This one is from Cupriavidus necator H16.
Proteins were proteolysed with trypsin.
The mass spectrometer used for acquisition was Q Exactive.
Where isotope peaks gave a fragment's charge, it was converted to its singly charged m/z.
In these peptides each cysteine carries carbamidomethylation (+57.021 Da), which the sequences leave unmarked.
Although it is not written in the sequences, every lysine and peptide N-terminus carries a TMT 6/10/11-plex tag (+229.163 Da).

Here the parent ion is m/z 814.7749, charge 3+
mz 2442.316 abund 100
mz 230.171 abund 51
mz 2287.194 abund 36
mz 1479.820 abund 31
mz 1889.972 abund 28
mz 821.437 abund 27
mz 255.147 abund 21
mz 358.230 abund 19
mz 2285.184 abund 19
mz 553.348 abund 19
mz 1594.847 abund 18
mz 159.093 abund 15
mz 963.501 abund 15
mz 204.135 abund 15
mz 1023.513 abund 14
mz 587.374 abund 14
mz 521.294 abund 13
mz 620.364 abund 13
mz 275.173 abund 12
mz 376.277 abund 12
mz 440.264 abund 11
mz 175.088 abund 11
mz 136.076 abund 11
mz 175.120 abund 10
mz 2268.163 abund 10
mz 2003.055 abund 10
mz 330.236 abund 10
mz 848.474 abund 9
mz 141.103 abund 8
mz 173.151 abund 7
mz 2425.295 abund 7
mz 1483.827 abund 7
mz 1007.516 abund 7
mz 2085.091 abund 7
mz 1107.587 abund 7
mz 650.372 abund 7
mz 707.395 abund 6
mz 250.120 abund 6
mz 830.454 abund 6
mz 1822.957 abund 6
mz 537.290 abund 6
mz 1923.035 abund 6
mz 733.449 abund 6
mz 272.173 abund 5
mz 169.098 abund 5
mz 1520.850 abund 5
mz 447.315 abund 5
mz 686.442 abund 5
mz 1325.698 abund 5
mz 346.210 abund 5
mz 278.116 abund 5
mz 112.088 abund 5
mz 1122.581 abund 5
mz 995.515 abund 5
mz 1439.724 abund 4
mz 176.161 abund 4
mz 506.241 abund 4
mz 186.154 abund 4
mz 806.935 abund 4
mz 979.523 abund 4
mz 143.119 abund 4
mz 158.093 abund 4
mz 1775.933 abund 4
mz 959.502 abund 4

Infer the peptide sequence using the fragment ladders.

With a charge of 3+, the precursor at m/z 814.7749 amounts to 2441.303 Da as a neutral molecule.

y series, read from the C-terminus, beginning at water plus a proton (19.018):
y1 175.120: +156.102 = R
y2 272.173: +97.053 = P
y4 440.264: +168.091 = perhaps A + P (order unknown)
y5 553.348: +113.084 = L/I
y7 830.454: +277.106 = perhaps N + Y (order unknown)
y8 959.502: +129.048 = tentatively E
y10 1479.820: +520.318 = perhaps K(+229.16) + Y (order unknown)
y11 1594.847: +115.027 = D
y13 1822.957: +228.110 = perhaps D + L/I, or E + V, or M + P (order unknown)
y15 2085.091: +262.134 = perhaps V + Y (order unknown)
Last y -> MH+ (whole peptide): 357.22 = Q with the terminal +229.16

Start at 1.007 (a proton) and follow the b series from the N-terminus:
b1 358.230: +357.223 = Q with the terminal +229.16
b2 521.294: +163.064 = Y
b3 620.364: +99.070 = V
b4 733.449: +113.085 = L/I
b5 848.474: +115.025 = D
b6 963.501: +115.027 = D
b8 1483.827: +520.326 = perhaps K(+229.16) + Y (order unknown)
b10 1775.933: +292.106 = perhaps E + Y (order unknown)
b11 1889.972: +114.039 = N
b12 2003.055: +113.083 = L/I

Between the cleavages of b 1775.933 and y 830.454, by the precursor mass: 163.07 = Y

These steps get as far as QYVLDD[520.326 Da][129.048 Da]YNL[168.091 Da]PR, leaving the gaps open. Each L may be isoleucine.

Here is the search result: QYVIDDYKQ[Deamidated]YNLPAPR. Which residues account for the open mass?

YK[TMT6plex] accounts for the 520.326 gap (calc. 520.321).
Q[Deamidated] accounts for the 129.048 gap (calc. 129.043).
PA accounts for the 168.091 gap (calc. 168.090).
Peptide mass: 2441.300 Da (calculated).

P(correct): 98%
Annotation: imm(R-NH3) 112.09 | imm(Y) 136.08 | int(PA-CO) 141.10 | y1-NH3 158.09 | int(PA) 169.10 | y1 175.12 | cleaved tag 230.17 | int(YN-CO) 250.12 | y2-NH3 255.15 | y2 272.17 | int(YN) 278.12 | a1 330.24 | b1 358.23 | y4 440.26 | b2 521.29 | y5 553.35 | b3 620.36 | int(YKQ[Deamidated]) 650.37 | b4 733.45 | b9²⁺ 806.94 | y7 830.45 | b5 848.47 | y8 959.50 | b6 963.50 | y10 1479.82 | b8 1483.83 | y11 1594.85 | b10 1775.93 | y13 1822.96 | b11 1889.97 | b12 2003.06 | y15 2085.09 | precursor 2442.32